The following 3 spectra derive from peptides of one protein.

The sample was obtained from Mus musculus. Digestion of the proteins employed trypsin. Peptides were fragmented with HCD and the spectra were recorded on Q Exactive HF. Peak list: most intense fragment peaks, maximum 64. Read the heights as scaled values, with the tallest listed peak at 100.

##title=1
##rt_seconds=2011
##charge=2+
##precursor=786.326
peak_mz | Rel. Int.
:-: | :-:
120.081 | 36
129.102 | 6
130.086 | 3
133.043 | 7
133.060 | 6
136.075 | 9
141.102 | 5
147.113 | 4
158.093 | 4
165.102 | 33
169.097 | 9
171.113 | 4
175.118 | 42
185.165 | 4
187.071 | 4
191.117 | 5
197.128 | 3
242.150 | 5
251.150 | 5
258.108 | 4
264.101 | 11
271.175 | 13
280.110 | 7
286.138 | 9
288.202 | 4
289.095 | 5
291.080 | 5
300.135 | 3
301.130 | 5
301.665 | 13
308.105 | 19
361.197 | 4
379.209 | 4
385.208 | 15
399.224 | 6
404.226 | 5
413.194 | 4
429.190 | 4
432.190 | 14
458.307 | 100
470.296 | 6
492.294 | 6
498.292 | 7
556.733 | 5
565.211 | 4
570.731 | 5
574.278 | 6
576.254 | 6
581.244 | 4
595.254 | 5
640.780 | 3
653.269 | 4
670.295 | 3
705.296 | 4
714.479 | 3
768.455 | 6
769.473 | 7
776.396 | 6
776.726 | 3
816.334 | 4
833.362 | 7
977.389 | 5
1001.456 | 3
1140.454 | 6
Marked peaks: 133.06 = y2 +GG | 264.10 = y3 +M | 432.19 = y5 +PA | 595.25 = y6 +Y | 308.11 = b2 +FC(+57.02) | 565.21 = b4 +QE | 977.39 = b7 +FQH | 1140.45 = b8 +Y | 570.73 = b8²⁺ | 280.11 = a2 | 300.14 = internal PAM | 413.19 = internal FQH | 429.19 = internal QHY | 576.25 = internal FQHY | 120.08 = F immonium | 133.04 = C(cam) immonium | 136.08 = Y immonium
Candidate: FC(+57.02)QEFQHYPAMGG (high, 99%)

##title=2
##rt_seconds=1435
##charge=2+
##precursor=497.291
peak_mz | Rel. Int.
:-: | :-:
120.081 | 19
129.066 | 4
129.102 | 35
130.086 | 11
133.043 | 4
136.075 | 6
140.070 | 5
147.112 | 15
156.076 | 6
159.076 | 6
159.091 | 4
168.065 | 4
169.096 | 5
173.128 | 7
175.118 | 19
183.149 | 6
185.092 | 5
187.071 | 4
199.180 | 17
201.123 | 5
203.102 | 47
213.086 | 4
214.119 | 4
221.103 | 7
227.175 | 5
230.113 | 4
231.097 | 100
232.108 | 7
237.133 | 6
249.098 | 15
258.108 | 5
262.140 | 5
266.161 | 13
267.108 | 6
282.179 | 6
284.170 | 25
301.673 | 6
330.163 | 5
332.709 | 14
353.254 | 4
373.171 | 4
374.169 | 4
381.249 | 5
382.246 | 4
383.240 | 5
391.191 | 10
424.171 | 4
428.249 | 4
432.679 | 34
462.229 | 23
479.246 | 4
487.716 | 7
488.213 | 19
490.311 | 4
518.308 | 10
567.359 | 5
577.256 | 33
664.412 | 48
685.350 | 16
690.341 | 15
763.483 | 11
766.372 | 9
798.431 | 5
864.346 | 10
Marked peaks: 147.11 = y1 +K | 284.17 = y2 +H | 383.24 = y3 +V | 567.36 = y5 +AL | 664.41 = y6 +P | 332.71 = y6²⁺ | 763.48 = y7 +V | 382.25 = y7²⁺ | 231.10 = b2 +TE | 330.16 = b3 +V | 129.10 = y1-H2O | 130.09 = y1-NH3 | 266.16 = y2-H2O | 213.09 = b2-H2O | 203.10 = a2 | 282.18 = internal PAL | 381.25 = internal VPAL | 518.31 = internal PALVH
Candidate: TEVPALVHK (high, 99%)

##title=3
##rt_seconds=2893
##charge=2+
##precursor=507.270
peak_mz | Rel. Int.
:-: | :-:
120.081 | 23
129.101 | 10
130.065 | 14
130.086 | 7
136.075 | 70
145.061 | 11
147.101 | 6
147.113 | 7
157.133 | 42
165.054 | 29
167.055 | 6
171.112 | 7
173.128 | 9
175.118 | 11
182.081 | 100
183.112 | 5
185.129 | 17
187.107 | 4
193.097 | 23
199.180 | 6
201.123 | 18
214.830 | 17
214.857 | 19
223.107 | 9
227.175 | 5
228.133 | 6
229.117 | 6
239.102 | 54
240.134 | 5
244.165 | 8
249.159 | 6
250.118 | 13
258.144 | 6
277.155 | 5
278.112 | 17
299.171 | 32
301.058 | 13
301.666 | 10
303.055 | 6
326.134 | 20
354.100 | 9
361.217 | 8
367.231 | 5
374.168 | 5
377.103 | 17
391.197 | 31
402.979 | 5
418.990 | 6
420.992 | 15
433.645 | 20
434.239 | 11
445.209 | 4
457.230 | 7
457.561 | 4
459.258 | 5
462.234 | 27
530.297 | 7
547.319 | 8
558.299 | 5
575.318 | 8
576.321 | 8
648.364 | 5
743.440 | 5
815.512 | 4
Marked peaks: 182.08 = y1 +Y | 239.10 = y2 +G | 326.13 = y3 +S | 185.13 = b2 +AI | 299.17 = b3 +N | 462.23 = b4 +Y | 575.32 = b5 +L | 445.21 = b4-NH3 | 157.13 = a2 | 434.24 = a4 | 547.32 = a5 | 145.06 = internal SG | 173.13 = internal IS-CO | 183.11 = internal IS-H2O | 199.18 = internal LI-CO | 201.12 = internal IS | 227.18 = internal LI | 228.13 = internal IN | 240.13 = internal ISG-H2O | 249.16 = internal YL-CO | 250.12 = internal NY-CO | 258.14 = internal ISG | 277.16 = internal YL | 278.11 = internal NY | 391.20 = internal INY | 136.08 = Y immonium
Candidate: AINYLISGY (high, 99%)

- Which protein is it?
  Pregnancy zone protein (Pzp, Q61838).

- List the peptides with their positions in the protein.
  FCQEFQHYPAMGG (688-700), TEVPALVHK (900-908), AINYLISGY (1016-1024).

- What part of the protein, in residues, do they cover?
  Residue count: 31 covered of 1495 total (2%).